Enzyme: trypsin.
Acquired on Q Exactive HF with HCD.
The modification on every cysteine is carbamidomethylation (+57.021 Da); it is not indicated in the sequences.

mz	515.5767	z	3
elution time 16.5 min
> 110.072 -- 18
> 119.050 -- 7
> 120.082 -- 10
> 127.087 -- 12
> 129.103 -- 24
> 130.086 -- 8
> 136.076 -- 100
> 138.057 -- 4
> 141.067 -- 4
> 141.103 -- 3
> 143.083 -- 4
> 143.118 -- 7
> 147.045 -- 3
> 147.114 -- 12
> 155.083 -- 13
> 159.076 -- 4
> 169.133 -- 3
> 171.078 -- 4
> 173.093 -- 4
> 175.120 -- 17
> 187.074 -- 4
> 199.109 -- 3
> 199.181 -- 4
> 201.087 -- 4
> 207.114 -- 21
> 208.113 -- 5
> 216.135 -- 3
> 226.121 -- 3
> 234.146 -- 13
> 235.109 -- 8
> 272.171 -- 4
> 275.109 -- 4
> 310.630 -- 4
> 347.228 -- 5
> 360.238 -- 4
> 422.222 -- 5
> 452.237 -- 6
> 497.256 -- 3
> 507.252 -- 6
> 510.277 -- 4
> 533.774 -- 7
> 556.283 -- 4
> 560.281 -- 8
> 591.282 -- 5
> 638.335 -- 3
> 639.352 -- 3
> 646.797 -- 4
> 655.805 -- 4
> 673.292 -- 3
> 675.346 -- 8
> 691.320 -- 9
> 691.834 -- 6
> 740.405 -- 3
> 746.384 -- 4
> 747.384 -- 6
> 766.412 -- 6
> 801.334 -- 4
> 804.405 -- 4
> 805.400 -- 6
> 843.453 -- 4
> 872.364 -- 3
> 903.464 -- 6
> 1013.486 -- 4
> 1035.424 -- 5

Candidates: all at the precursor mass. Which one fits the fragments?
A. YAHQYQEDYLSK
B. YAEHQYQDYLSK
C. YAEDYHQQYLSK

C fits best. b and y ions that find a matching peak: 7 for A, 8 for B and 12 for C.

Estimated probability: 0.99
What each peak is:
110.072: Imm-H
129.103: y1-18
130.086: y1-17
136.076: Imm-Y
147.114: y1
173.093: internal-AE-28
201.087: internal-AE
207.114: a2
216.135: y2-18
234.146: y2
235.109: b2
347.228: y3
452.237: y7^2
533.774: y8^2
591.282: y9^2
646.797: y10-18^2
655.805: y10^2
691.320: y11^2
766.412: y6
903.464: y7
1035.424: b8